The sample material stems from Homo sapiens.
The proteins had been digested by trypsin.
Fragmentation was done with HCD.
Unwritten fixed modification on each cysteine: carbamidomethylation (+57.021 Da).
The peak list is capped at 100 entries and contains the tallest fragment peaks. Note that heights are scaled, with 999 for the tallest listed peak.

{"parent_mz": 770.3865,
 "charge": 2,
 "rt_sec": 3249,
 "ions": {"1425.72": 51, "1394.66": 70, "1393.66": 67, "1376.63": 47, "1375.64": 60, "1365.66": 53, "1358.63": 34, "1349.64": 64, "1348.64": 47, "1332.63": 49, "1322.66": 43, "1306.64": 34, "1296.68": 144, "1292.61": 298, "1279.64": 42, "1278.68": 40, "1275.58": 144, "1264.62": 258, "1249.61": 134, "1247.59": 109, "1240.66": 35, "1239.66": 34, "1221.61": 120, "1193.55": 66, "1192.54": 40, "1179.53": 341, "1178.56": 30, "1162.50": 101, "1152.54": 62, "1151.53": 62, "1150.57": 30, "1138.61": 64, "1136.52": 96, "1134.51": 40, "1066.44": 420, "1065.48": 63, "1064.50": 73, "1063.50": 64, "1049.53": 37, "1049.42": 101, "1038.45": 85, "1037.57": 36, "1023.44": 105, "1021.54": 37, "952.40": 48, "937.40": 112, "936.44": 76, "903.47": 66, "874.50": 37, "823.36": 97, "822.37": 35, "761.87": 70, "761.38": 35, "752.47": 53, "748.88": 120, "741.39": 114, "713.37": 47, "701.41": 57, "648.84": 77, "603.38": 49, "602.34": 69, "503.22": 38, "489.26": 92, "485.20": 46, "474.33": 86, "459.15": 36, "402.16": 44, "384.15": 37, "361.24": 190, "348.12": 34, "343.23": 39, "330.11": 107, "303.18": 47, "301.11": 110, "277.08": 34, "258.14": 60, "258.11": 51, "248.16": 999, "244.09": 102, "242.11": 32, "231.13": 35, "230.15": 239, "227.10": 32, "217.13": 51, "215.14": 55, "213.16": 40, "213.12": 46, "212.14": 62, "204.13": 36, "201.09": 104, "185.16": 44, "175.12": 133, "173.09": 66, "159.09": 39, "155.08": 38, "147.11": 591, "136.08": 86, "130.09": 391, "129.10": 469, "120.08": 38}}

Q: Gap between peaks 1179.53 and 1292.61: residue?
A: The gap is 113.08, which matches leucine or isoleucine (L/I), residue mass 113.08.

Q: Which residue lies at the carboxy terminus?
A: Lysine (K)

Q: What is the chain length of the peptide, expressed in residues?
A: 13 residues in total.

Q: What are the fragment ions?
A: 147.11: y1 +K | 248.16: y2 +T | 361.24: y3 +L | 474.33: y4 +L | 603.38: y5 +E | 874.50: y7 +RD | 1037.57: y8 +Y | 1138.61: y9 +T | 1239.66: y10 +T | 1296.68: y11 +G | 648.84: y11++ | 1425.72: y12 +E | 713.37: y12++ | 244.09: b2 +[+43.0058]-AE | 301.11: b3 +G | 402.16: b4 +T | 503.22: b5 +T | 822.37: b7 +YR | 937.40: b8 +D | 1066.44: b9 +E | 1179.53: b10 +L | 1292.61: b11 +L | 1393.66: b12 +T | 129.10: y1-H2O | 130.09: y1-NH3 | 230.15: y2-H2O | 231.13: y2-NH3 | 343.23: y3-H2O | 1278.68: y11-H2O | 1279.64: y11-NH3 | 384.15: b4-H2O | 485.20: b5-H2O | 1049.42: b9-NH3 | 1162.50: b10-NH3 | 1275.58: b11-NH3 | 1375.64: b12-H2O | 1376.63: b12-NH3 | 1038.45: a9 | 1151.53: a10 | 1264.62: a11 | 1365.66: a12 | 761.38: parent-H2O++ | 761.87: parent-NH3++ | 215.14: int. LT | 136.08: Y immonium | 1152.54: a10 isotope | 1240.66: y10 isotope | 1394.66: b12 isotope

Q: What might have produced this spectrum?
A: [+43.0058]-AEGTTYRDELLTK
Posterior probability: 0.99

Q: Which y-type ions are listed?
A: y1, y2, y3, y4, y5, y7, y8, y9, y10, y11 and y12.

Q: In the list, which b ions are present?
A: b2, b3, b4, b5, b7, b8, b9, b10, b11 and b12.